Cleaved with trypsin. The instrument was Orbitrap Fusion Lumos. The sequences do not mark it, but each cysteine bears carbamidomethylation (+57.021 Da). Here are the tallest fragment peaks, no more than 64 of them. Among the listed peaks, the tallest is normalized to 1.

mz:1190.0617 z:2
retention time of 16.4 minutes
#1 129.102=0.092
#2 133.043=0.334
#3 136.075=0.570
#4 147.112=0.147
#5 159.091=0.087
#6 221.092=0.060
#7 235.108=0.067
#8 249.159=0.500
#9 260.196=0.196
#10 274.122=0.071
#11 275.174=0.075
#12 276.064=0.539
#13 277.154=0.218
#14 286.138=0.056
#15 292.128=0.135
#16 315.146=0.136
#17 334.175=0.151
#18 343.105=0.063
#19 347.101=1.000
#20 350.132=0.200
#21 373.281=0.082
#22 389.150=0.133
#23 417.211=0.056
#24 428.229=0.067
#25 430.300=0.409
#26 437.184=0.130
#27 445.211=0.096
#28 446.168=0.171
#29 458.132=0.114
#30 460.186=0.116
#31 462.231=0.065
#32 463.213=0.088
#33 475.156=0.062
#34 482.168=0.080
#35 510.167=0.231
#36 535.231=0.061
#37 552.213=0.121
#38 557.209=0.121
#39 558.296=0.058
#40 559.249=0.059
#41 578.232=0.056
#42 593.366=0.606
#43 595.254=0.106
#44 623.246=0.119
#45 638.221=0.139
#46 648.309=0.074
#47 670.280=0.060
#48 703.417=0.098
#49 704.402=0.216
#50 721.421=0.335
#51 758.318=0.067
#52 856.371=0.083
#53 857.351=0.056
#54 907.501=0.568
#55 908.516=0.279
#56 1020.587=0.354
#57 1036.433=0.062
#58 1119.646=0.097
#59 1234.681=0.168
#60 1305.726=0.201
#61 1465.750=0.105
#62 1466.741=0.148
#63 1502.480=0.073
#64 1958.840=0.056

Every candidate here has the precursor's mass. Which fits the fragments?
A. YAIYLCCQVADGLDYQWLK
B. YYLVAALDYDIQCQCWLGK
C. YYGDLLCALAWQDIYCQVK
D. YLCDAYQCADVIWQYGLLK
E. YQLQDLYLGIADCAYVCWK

D

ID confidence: almost certain, 99%
Labelled peaks: 129.102 y1-H2O | 133.043 immonium C(cam) | 136.075 immonium Y | 147.112 y1 | 159.091 immonium W | 221.092 int YG | 235.108 int AY | 249.159 a2 | 260.196 y2 | 274.122 int LC | 276.064 int CD | 277.154 b2 | 286.138 int ADV | 292.128 int YQ | 315.146 int WQ | 334.175 int YGL | 347.101 int CDA | 350.132 int DAY | 373.281 y3 | 389.150 int LCD | 428.229 int IWQ | 430.300 y4 | 437.184 b3 | 446.168 int CADV | 460.186 int LCDA | 462.231 int QYGL | 475.156 int QCAD | 510.167 int CDAY | 535.231 int WQYG | 552.213 b4 | 593.366 y5 | 595.254 a5 | 623.246 b5 | 704.402 y6-NH3 | 721.421 y6 | 907.501 y7 | 1020.587 y8 | 1119.646 y9 | 1234.681 y10 | 1305.726 y11 | 1465.750 y12